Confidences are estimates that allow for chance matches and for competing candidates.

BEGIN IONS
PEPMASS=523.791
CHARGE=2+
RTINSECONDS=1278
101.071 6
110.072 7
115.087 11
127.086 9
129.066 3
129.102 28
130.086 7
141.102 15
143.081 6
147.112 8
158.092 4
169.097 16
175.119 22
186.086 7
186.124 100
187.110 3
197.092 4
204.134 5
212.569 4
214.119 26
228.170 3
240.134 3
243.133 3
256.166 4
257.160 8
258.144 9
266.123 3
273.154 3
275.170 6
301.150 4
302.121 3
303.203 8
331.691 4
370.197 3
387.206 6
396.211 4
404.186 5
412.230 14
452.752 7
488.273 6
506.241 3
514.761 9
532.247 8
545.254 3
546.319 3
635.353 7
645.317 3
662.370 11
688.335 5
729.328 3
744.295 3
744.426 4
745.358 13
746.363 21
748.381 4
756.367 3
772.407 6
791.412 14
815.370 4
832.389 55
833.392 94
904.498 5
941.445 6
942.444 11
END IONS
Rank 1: AAIEHLHQK [99%]
Formula: C46H75N15O13 | Calculated mass: 1045.5669 Da | Share of listed intensity explained: 27% | Protein's organism: Mus musculus | Precursor neutral mass: 1045.567 Da | Order not fixed by the main ion series: H5-L6
Peak assignments:
m/z 147.112: y1
m/z 275.170: y2
m/z 412.230: y3
m/z 662.370: y5
m/z 331.691: y5²⁺
m/z 791.412: y6
m/z 396.211: y6²⁺
m/z 904.498: y7
m/z 452.752: y7²⁺
m/z 488.273: y8²⁺
m/z 143.081: b2
m/z 256.166: b3
m/z 635.353: b6
m/z 772.407: b7
m/z 129.102: y1-H2O
m/z 130.086: y1-NH3
m/z 257.160: y2-H2O
m/z 258.144: y2-NH3
m/z 387.206: y6-H2O²⁺
m/z 115.087: a2
m/z 228.170: a3
m/z 101.071: Imm-Q
m/z 110.072: Imm-H
Probable co-eluting peptide: NVSGGVQNDR (2+), giving y1 175.119, b2 214.119, b3 301.150, y3 404.186, y4 532.247, y6 688.335, y7 745.358, b8 756.367, y8 832.389

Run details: Taxonomy: Mus musculus. The sample: genotype: wild type; material: lung; extract: integral membrane fraction (carbonate-extracted); time: adult. Protease for the digest: trypsin.